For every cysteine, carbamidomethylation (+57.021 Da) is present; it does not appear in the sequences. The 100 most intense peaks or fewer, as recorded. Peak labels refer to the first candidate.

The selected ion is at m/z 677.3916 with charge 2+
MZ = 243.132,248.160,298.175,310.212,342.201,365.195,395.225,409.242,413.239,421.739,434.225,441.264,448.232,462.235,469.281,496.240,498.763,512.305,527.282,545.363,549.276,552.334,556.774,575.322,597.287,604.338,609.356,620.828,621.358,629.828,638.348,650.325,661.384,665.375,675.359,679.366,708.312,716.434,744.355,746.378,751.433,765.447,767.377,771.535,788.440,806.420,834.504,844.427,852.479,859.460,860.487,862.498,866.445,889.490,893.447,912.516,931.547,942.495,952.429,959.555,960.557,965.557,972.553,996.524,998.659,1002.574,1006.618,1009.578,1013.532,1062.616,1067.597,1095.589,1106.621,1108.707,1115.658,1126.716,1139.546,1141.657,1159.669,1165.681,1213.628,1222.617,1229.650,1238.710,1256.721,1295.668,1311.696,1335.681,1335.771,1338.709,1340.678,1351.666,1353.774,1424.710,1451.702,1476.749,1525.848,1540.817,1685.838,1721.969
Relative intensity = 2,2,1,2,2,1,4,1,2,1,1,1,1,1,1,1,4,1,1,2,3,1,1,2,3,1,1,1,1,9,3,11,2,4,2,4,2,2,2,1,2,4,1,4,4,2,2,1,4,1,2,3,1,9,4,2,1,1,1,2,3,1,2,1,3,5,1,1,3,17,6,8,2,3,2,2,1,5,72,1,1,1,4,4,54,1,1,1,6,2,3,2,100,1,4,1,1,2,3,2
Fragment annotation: 1353.774 precursor, 1159.669 y11, 1256.721 y12, 1062.616 y10, 1141.657 y11-H2O, 395.225 y3, 852.479 y8, 1238.710 y12-H2O, 638.348 y6, 1106.621 b11, 860.487 b9, 959.555 b10, 751.433 y7, 716.434 b7, 248.160 y2, 965.557 y9, 609.356 PPLTIS internal, 409.242 PPLT internal, 512.305 PLTIS internal
Likeliest peptide: PPPPLTISGVFTK - 99%
Modified residues: none
Elemental formula: C65H104N14O17
Error: -1.3 ppm
Bond coverage: 10 of 12
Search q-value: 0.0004
Protein: DNA ligase 1 (Lig1, P37913)
Position in protein: 393-405
Organism: Mus musculus
Observed mass: 1352.769 Da
Cleavage: one end was not made by the enzyme

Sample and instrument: Sample species: Mus musculus. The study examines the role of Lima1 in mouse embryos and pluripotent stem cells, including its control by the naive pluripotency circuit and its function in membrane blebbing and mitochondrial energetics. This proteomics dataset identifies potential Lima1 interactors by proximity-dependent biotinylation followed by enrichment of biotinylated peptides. Sample details: treatment: proximity-dependent biotinylation of Lima1 interactors; extract: anti-biotin antibody enrichment of biotinylated peptides. Protein digestion was performed with trypsin. The spectra were recorded on timsTOF Pro. Fragment m/z values are singly charged equivalents where a charge could be assigned, and as recorded otherwise.